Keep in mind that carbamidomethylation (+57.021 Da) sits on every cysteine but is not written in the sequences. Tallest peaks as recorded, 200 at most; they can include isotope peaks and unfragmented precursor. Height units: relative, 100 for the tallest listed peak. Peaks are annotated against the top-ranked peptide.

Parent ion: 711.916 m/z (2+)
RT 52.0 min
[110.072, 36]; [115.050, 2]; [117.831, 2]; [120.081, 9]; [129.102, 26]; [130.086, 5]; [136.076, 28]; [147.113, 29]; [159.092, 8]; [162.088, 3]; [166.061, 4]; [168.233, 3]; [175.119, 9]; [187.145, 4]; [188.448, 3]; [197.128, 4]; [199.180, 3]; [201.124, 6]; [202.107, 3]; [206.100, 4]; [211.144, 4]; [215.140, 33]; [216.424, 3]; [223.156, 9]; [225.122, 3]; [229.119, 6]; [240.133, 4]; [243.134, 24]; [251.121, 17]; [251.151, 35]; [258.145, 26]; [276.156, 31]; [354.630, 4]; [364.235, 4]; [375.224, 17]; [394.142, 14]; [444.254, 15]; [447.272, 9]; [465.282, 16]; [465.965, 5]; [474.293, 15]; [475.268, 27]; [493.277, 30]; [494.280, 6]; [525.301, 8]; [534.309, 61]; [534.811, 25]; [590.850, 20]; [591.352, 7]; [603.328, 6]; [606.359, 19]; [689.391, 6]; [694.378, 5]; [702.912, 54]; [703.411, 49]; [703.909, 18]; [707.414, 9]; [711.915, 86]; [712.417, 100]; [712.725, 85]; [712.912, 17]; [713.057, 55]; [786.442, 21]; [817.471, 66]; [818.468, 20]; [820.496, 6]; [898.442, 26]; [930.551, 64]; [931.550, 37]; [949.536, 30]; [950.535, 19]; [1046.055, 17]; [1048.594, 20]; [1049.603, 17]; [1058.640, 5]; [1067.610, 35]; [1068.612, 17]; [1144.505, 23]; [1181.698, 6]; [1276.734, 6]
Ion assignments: y1 147.113, y2 276.156, y3 375.224, y4 474.293, y7 817.471, y8 930.551, y9 1067.610, y9^2 534.309, y10^2 590.850, b2 243.134, b4 493.277, b5 606.359, b6 707.414, b7 820.496, b8 949.536, b8^2 475.268, b9 1048.594, y1-H2O 129.102, y1-NH3 130.086, y2-H2O 258.145, y9-H2O^2 525.301, b2-H2O 225.122, b6-H2O 689.391, a2 215.140, a4 465.282, prec-H2O^2 702.912, prec^2 711.915, int(EV-CO) 201.124, int(LH-CO) 223.156, int(EV) 229.119, int(LH) 251.151, int(LLH) 364.235, H immonium 110.072, b4 isotope 494.280, y9^2 isotope 534.811, y10^2 isotope 591.352, prec-H2O^2 isotope 703.411, prec-H2O^2 2nd isotope 703.909, prec^2 isotope 712.417, y7 isotope 818.468, y8 isotope 931.550, b8 isotope 950.535, b9 isotope 1049.603, y9 isotope 1068.612
Peptide candidates:
- ELLHLTLEVVEK (confidence 99%)
PTMs: none; Molecular formula: C65H111N15O20; Protein match: Enhancer of polycomb homolog 2 (EPC2, Q52LR7); Position in protein: 260-271; Protein's organism: Homo sapiens; Order not shown by the fragments: E1-L2

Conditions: Species of origin: Homo sapiens. Proteins were digested with trypsin. Peptides were fragmented with HCD.